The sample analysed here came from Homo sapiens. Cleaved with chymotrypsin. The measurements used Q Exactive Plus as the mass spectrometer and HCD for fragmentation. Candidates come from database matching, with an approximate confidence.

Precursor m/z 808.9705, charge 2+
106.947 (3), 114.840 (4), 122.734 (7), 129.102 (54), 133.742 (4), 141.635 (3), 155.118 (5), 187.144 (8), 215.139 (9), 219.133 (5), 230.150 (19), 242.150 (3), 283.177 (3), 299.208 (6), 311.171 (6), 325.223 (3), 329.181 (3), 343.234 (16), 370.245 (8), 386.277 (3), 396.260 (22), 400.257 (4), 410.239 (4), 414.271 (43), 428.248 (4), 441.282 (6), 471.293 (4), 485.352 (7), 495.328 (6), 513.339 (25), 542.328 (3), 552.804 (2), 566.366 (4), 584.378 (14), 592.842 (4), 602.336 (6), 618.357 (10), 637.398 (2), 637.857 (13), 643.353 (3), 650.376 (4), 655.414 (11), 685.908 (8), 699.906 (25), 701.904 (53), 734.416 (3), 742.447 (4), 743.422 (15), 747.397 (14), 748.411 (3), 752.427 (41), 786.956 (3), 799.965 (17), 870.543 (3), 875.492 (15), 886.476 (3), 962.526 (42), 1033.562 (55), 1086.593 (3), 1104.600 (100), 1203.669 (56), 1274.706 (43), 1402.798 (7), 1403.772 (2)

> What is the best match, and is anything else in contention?
ITKAVAASKERSGVSL (very strong, 99%)

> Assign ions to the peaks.
187.14 = a2, 215.14 = b2, 219.13 = y2, 230.15 = internal TK, 242.15 = internal AVA, 299.21 = internal KAV, 325.22 = b3-H2O, 329.18 = internal VAAS, 343.23 = b3, 370.25 = internal KAVA, 386.28 = a4, 396.26 = b4-H2O, 400.26 = internal TKAV, 414.27 = b4, 495.33 = b5-H2O, 513.34 = b5, 552.80 = y11(2+), 566.37 = b6-H2O, 584.38 = b6, 602.34 = y12(2+), 618.36 = y6, 637.40 = b7-H2O, 637.86 = y13(2+), 650.38 = b13(2+), 655.41 = b7, 699.91 = b14(2+), 701.90 = y14(2+), 734.42 = b15-H2O(2+), 742.45 = b8, 743.42 = b15(2+), 747.40 = y7, 752.43 = y15(2+), 799.97 = prec-H2O(2+), 870.54 = b9, 875.49 = y8, 962.53 = y9, 1033.56 = y10, 1086.59 = y11-H2O, 1104.60 = y11, 1203.67 = y12, 1274.71 = y13, 1402.80 = y14

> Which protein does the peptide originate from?
Histone H1.4 (H1-4, P10412), residues 44 to 59 (other genes whose proteins hold it: 2).

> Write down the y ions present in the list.
y2, y6, y7, y8, y9, y10, y11, y12, y13, y14 and y15.

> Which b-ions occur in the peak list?
b2, b3, b4, b5, b6, b7, b8, b9, b13, b14 and b15.